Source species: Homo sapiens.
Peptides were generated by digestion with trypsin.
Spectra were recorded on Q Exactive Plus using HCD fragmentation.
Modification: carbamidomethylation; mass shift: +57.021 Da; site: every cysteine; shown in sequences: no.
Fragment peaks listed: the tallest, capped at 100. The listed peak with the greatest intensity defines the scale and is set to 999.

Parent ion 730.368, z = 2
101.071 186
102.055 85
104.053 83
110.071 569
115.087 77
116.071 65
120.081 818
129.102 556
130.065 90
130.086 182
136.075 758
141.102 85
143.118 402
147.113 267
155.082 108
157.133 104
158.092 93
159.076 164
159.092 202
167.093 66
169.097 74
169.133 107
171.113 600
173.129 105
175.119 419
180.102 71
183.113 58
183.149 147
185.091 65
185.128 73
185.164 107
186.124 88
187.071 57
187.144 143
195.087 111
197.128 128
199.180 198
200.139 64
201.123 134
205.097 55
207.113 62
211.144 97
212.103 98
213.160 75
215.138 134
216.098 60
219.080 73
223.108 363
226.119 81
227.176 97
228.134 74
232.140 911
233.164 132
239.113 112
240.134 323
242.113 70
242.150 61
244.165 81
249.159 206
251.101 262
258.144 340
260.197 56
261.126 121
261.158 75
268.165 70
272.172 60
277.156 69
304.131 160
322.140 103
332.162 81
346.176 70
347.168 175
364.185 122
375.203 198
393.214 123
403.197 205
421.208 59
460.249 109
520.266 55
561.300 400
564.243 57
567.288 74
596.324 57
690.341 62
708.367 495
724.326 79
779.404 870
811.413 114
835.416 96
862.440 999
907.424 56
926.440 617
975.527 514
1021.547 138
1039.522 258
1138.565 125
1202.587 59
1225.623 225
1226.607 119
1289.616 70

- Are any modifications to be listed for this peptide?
  Yes, the peptide is modified: oxidation on M6.

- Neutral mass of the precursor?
  (m/z − 1.00728) × 2 = 1458.721 Da.

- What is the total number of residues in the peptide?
  13 residues long.

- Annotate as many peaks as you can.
  104.05: imm M | 120.08: imm F | 136.08: imm Y | 143.12: a2 | 158.09: y1-NH3 | 159.08: int. AS | 171.11: b2 | 175.12: y1 | 187.14: int. TL-CO | 197.13: int. TL-H2O | 215.14: int. TL | 219.08: int. M(+15.99)A | 223.11: int. SY-CO | 232.14: y2 | 240.13: b3-H2O | 249.16: int. YI-CO | 251.10: int. SY | 258.14: b3 | 261.13: int. IM(+15.99) | 277.16: int. YI | 304.13: int. ASY-H2O | 322.14: int. ASY | 332.16: int. IM(+15.99)A | 346.18: y6-NH3++ | 347.17: y3 | 364.19: int. SYI | 393.21: a4 | 403.20: b4-H2O | 421.21: b4 | 460.25: y4 | 520.27: y9++ | 561.30: y5 | 708.37: y6 | 779.40: y7 | 862.44: y8-CH4SO | 926.44: y8 | 975.53: y9-CH4SO | 1039.52: y9 | 1202.59: y10 | 1225.62: y11-CH4SO | 1289.62: y11

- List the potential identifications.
  VASYIM(+15.99)AFTLDGR 0.99

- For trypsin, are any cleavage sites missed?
  Missed sites: 0.

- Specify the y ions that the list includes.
  y1, y2, y3, y4, y5, y6, y7, y8, y9, y10 and y11.

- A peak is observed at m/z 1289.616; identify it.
  m/z 1289.616 represents y11, namely the last 11 residues (SYIMAFTLDGR), charge 1+.

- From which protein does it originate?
  Soluble calcium-activated nucleotidase 1 (CANT1, Q8WVQ1), residues 370 to 382.